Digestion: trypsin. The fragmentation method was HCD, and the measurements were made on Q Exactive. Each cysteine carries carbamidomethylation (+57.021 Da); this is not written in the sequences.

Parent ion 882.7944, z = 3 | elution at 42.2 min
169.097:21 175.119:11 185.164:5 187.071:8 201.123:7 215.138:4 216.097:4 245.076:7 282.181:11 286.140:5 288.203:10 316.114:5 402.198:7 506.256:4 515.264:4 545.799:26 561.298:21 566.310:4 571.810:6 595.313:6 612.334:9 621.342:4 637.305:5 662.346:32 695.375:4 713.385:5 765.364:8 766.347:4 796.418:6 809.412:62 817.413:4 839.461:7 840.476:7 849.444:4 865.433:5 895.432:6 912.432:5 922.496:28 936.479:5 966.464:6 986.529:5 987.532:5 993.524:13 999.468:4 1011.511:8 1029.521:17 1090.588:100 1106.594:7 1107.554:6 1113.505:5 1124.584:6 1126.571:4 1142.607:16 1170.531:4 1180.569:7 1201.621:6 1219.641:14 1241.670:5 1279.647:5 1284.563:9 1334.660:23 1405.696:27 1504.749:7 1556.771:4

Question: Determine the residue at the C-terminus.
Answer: Arginine (R).

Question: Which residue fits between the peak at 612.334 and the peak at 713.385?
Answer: gap=101.051; residue=threonine (T); residue mass=101.048

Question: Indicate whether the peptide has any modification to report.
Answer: No modifications to list.

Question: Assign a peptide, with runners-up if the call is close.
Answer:
1) LSSNPITTSQLVADEPAIFTGSEIR (confidence 0.99)

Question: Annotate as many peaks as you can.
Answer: 175.119 (y1), 288.203 (y2), 561.298 (y5), 662.346 (y6), 809.412 (y7), 922.496 (y8), 993.524 (y9), 1090.588 (y10), 545.799 (y10²⁺), 1219.641 (y11), 1334.660 (y12), 1405.696 (y13), 1504.749 (y14), 201.123 (b2), 402.198 (b4), 612.334 (b6), 713.385 (b7), 1029.521 (b10), 1142.607 (b11), 1241.670 (b12), 1556.771 (b15), 1201.621 (y11-H2O), 595.313 (b6-NH3), 695.375 (b7-H2O), 796.418 (b8-H2O), 1011.511 (b10-H2O), 1124.584 (b11-H2O), 169.097 (int. PA), 187.071 (int. AD), 215.138 (int. IT), 216.097 (int. SQ), 245.076 (int. DE), 282.181 (int. PAI), 286.140 (int. VAD), 316.114 (int. ADE)

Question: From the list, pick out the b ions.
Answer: b2, b4, b6, b7, b10, b11, b12 and b15.

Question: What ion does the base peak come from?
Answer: The ion y10 accounts for m/z 1090.588: the last 10 residues (PAIFTGSEIR), charge 1+.

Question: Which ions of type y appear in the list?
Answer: y1, y2, y5, y6, y7, y8, y9, y10, y11, y12, y13 and y14.

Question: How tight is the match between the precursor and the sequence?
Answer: m/z calculated: 882.7922. Resulting error: +2.5 ppm.